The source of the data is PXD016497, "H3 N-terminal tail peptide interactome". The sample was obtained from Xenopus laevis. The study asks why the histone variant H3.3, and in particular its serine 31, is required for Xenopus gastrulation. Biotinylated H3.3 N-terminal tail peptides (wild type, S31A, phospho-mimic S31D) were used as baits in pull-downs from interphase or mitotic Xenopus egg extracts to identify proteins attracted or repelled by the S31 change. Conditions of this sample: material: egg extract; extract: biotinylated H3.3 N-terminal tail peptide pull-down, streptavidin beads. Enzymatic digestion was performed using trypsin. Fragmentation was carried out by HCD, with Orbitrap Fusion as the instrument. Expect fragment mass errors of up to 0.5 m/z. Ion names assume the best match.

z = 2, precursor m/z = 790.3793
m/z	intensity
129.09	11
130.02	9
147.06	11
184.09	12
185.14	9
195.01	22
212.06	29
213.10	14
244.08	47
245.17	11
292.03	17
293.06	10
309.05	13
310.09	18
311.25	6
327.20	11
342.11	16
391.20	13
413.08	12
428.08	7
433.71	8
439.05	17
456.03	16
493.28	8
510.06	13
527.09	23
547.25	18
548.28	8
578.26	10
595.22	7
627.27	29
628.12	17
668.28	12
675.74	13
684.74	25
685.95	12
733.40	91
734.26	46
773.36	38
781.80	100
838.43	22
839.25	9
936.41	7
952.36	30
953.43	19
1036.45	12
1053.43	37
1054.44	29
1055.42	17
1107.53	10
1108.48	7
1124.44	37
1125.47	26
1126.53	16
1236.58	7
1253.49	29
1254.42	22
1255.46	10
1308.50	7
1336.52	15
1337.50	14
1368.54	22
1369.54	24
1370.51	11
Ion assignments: y1 (147.06), y2 (244.08), y3 (391.20), y4 (547.25), y6 (838.43), y7 (952.36), y8 (1053.43), y9 (1124.44), y10 (1253.49), y10++ (627.27), y11 (1368.54), y11++ (684.74), y12++ (733.40), b2 (212.06), b4 (456.03), b5 (527.09), b10++ (595.22), b11 (1336.52), y1-H2O (129.09), y8-NH3 (1036.45), y10-NH3 (1236.58), b2-NH3 (195.01), b3-H2O (309.05), b3-NH3 (310.09), b4-NH3 (439.05), b5-NH3 (510.06), a2 (184.09), a4 (428.08), a11 (1308.50), y4 isotope (548.28), y6 isotope (839.25), y7 isotope (953.43), y8 isotope (1054.44), y9 isotope (1125.47), y10 isotope (1254.42), b11 isotope (1337.50)
Sequence: NPDEATNQYRFPK
Reliability: 0.99
Modifications: none
Precursor error: +0.9 ppm
Matched intensity: 62%
Source protein: TRPM8 channel-associated factor homolog (LOC108711268, A0A1L8GZZ1)
Residues: 400-412
Peptide ends: one end was not made by the enzyme